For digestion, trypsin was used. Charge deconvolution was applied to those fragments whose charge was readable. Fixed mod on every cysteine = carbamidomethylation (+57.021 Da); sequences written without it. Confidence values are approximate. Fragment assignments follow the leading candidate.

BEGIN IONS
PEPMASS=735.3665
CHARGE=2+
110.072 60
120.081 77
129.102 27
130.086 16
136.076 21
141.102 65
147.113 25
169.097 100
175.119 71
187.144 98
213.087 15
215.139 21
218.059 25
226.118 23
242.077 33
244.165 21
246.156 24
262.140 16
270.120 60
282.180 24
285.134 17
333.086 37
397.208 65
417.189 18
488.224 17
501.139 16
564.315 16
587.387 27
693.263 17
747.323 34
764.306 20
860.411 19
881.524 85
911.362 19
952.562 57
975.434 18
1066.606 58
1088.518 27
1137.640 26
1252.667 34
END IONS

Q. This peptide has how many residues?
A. The peptide is 13 residues long.

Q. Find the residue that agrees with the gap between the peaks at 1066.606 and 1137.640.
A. The gap comes to 71.034. The residue that fits is alanine (A), residue mass 71.037.

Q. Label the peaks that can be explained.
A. y1 (175.119), y5 (587.387), y7 (881.524), y8 (952.562), y9 (1066.606), y10 (1137.640), y11 (1252.667), b2 (218.059), b3 (333.086), b5-NH3 (501.139), immonium F (120.081)

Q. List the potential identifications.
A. GCDANAFFSLLVR
Estimated confidence: 0.99

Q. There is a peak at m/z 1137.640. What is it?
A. The peak at m/z 1137.640 comes from y10, that is, the last 10 residues (ANAFFSLLVR), charge 1+.

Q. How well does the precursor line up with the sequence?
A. Against the calculated m/z of 735.3639, the error is +3.5 ppm.